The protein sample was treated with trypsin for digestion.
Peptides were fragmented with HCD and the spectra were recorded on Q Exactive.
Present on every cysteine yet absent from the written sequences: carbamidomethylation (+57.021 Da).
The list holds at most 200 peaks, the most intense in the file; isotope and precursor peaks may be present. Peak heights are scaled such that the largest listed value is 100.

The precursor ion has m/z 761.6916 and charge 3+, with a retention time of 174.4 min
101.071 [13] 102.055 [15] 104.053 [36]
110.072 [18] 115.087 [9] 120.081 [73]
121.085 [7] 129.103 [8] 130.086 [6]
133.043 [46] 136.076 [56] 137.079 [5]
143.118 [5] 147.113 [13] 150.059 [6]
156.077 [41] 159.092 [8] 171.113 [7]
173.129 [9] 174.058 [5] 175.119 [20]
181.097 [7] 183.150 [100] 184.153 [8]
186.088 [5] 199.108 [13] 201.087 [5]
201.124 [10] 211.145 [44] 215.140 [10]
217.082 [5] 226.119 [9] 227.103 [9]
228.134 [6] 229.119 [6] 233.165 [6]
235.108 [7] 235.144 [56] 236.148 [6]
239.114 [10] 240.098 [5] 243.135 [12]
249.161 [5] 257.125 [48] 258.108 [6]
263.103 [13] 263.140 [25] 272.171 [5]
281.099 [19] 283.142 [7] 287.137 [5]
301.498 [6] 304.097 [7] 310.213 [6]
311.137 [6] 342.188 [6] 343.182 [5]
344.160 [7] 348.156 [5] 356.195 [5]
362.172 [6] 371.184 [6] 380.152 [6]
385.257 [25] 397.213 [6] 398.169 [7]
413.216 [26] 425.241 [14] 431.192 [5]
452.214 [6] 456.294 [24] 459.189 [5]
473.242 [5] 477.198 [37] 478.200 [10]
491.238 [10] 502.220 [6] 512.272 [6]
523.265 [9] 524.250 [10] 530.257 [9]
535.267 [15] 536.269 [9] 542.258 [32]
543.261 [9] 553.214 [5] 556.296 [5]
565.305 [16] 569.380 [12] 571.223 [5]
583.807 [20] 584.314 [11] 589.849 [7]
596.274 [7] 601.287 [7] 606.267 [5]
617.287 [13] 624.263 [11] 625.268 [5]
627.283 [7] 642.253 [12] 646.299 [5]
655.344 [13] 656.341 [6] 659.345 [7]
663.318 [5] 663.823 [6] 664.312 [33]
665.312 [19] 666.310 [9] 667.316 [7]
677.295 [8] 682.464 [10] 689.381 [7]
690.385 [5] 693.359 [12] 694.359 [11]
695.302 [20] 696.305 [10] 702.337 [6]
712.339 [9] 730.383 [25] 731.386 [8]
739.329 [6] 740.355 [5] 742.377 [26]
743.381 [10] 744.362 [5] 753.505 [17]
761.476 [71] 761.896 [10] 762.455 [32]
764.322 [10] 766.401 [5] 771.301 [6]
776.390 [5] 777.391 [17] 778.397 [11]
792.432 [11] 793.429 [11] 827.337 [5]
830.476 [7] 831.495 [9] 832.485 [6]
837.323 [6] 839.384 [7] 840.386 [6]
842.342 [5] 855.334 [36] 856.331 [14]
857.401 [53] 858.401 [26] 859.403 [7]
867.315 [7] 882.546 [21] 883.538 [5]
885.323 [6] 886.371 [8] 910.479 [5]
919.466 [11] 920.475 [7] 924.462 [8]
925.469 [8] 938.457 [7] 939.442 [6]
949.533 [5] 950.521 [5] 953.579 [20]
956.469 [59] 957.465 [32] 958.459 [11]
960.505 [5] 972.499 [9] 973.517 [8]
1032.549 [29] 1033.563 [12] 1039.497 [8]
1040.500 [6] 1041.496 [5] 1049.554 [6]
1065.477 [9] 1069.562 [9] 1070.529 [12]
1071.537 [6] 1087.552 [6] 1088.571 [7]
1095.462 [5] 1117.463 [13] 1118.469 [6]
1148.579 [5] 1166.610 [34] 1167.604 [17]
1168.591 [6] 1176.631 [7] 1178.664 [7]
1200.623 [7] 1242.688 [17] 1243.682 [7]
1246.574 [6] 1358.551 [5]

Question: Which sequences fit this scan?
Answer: {"VYPTYDFACPIVDSIEGVTH": "very high"}

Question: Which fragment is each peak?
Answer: 156.077 is y1; 257.125 is y2; 356.195 is y3; 413.216 is y4; 542.258 is y5; 655.344 is y6; 742.377 is y7; 857.401 is y8; 956.469 is y9; 1069.562 is y10; 1166.610 is y11; 583.807 is y11^2; 663.823 is y12^2; 263.140 is b2; 739.329 is b6; 1117.463 is b9; 239.114 is y2-18; 524.250 is y5-18; 839.384 is y8-18; 938.457 is y9-18; 235.144 is a2; 310.213 is int(PIV); 344.160 is int(YPT-18); 362.172 is int(YPT); 425.241 is int(PIVD); 477.198 is int(PTYD); 512.272 is int(PIVDS); 624.263 is int(PTYDF); 695.302 is int(PTYDFA); 102.055 is E immonium; 110.072 is H immonium; 120.081 is F immonium; 133.043 is C(cam) immonium; 136.076 is Y immonium; 121.085 is F immonium isotope; 137.079 is Y immonium isotope; 236.148 is a2 isotope; 478.200 is int(PTYD) isotope; 543.261 is y5 isotope; 625.268 is int(PTYDF) isotope; 696.305 is int(PTYDFA) isotope; 743.381 is y7 isotope; 840.386 is y8-18 isotope; 858.401 is y8 isotope; 859.403 is y8 2nd isotope; 957.465 is y9 isotope; 1118.469 is b9 isotope; 1167.604 is y11 isotope

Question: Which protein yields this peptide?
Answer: Bifunctional glutamate/proline--tRNA ligase (EPRS1, P07814, Homo sapiens), residues 373 to 392 (shared; other genes: 17).

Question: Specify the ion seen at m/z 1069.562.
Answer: The signal at m/z 1069.562 is annotated y10: the last 10 residues (IVDSIEGVTH), charge 1+.